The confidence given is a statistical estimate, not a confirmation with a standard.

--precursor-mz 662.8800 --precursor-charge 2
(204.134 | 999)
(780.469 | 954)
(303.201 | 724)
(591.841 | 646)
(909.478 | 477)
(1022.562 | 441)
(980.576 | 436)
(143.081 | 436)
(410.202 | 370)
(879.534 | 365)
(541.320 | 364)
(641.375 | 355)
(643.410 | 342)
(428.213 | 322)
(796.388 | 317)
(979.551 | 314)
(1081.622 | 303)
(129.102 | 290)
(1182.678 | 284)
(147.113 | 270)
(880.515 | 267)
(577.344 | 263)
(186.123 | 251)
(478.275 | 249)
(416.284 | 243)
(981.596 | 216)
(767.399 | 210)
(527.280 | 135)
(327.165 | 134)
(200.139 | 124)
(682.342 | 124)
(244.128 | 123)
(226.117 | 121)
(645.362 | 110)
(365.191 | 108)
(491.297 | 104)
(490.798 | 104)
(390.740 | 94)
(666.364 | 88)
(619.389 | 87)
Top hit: [Carbamyl]-VTTTVHNIIVGK (confidence 0.99)
Chemical formula: C58H101N17O18
Theoretical neutral mass: 1323.7510 Da
Protein match: Oxysterol-binding protein 1 (OSBP, P22059)
Residues: 578-589
Taxon: Homo sapiens
Observed mass: 1323.745 Da
Stretches of unproven order: none
Annotation:
y2+: 204.13
y7+: 780.47
y3+: 303.20
y11++: 591.84
b8+: 909.48
b9+: 1022.56
y9+: 980.58
b1+: 143.08
y8+: 879.53
y10++: 541.32
y6+: 643.41
b4-H2O+: 428.21
b7+: 796.39
y10+: 1081.62
y1-H2O+: 129.10
y11+: 1182.68
y1+: 147.11
y2-H2O+: 186.12
int HNII: 478.28
y4+: 416.28
b5-H2O+: 527.28
b3-H2O+: 327.17
b6+: 682.34
b2+: 244.13
b2-H2O+: 226.12
int HNI: 365.19
y9++ iso1: 491.30
y9++: 490.80
y7++: 390.74

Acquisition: The sample was sourced from Homo sapiens. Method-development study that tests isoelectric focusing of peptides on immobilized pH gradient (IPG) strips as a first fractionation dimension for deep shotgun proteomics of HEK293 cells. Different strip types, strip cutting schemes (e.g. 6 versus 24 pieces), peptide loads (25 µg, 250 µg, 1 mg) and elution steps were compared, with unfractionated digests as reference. The digestion used trypsin. Method used for fragmentation: HCD.